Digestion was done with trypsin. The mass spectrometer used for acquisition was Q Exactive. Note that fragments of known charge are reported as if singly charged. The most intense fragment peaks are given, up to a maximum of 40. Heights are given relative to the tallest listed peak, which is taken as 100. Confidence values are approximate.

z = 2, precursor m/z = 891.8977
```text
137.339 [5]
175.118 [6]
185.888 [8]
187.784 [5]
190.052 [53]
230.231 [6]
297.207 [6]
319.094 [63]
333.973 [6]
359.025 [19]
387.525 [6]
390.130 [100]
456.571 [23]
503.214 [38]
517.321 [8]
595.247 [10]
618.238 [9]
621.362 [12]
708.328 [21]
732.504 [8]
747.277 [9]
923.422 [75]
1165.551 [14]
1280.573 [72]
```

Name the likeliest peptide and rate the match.
[Acetyl]-M[Oxidation]EAIDELSQLSDSMR [99%]

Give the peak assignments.
390.13 b3, 923.42 y8, 1280.57 y11, 319.09 b2, 190.05 b1, 503.21 b4, 708.33 y6, 1165.55 y10, 595.25 y5, 747.28 b6, 618.24 b5, 175.12 y1

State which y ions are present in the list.
y1, y5, y6, y8, y10 and y11.

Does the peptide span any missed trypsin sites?
Count: 0.